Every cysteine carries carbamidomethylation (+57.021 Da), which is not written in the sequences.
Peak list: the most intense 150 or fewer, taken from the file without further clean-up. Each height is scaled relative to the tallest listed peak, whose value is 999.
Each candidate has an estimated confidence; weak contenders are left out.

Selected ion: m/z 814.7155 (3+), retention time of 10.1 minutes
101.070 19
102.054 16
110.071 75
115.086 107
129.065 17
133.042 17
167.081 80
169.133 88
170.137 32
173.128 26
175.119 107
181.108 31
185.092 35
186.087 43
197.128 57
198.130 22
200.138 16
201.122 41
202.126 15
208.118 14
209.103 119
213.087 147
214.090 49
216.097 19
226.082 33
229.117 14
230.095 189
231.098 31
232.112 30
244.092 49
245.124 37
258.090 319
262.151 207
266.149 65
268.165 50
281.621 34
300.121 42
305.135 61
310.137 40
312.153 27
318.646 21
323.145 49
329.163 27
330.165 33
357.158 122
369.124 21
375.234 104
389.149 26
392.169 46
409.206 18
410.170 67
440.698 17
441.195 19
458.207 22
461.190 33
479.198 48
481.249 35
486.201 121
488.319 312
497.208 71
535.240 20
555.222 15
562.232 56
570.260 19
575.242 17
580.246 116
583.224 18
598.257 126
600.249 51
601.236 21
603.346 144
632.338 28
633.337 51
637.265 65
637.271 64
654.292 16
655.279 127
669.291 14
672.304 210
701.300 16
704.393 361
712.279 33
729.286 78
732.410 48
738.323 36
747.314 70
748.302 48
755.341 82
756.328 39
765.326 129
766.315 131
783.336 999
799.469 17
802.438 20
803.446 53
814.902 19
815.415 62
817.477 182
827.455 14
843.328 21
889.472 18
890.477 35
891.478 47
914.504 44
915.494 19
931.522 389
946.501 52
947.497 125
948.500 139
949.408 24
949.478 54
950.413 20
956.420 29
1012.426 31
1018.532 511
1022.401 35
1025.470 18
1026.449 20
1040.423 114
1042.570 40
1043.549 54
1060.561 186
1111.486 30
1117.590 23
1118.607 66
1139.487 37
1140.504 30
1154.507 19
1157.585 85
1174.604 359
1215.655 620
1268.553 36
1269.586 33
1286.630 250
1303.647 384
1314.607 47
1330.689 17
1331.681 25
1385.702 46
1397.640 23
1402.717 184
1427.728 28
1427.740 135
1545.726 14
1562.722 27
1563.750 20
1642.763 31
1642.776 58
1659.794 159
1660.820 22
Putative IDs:
1. HANSSTGQPCVENENLTDLISR - 0.99
Mods: only the fixed ones
Formula: C98H160N32O39S
Precursor mass error: +0.2 ppm
Matched intensity: 61%
Bonds covered: 19 of 21
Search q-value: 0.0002
Precursor neutral mass: 2441.125 Da
Order taken from the database: H1-A2
Identified fragments:
783.336	b8
931.522	y8
1303.647	y11
704.393	y6
1174.604	y10
258.090	internal PC
488.319	y4
1286.630	y11-NH3
262.151	y2
230.095	internal PC-CO
1060.561	y9
1402.717	y12
817.477	y7
1659.794	y14
603.346	y5
766.315	b8-NH3
765.326	b8-H2O
655.279	b7
598.257	b6
357.158	internal PCV
486.201	internal PCVE
209.103	b2
580.246	b6-H2O
1040.423	b10
175.119	y1
375.234	y3
1157.585	y10-NH3
755.341	a8
729.286	internal PCVENE
110.071	imm. H
497.208	b5
637.271	b7-H2O
305.135	b3-H2O
1642.776	y14-NH3
323.145	b3
244.092	internal EN
479.198	b5-H2O
392.169	b8 2+
186.087	internal AN
201.122	internal IS
1139.487	b11
245.124	y2-NH3
1022.401	b10-H2O
226.082	internal EN-H2O
330.165	internal LTD
181.108	a2
1012.426	a10
231.098	internal PC-CO 13C
1111.486	a11
312.153	internal LTD-H2O
173.128	internal IS-CO
389.149	internal CVE
216.097	internal EN-CO
101.070	imm. Q
441.195	b9 2+ 13C
570.260	a6
440.698	b9 2+
799.469	y7-H2O
133.042	imm. C(cam)
102.054	imm. E
202.126	internal IS 13C
1545.726	y13-NH3
229.117	internal VE

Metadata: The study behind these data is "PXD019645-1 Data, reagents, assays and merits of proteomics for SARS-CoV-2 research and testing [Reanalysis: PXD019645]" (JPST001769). Protein digestion was performed with trypsin. Instrument used: Orbitrap Fusion Lumos.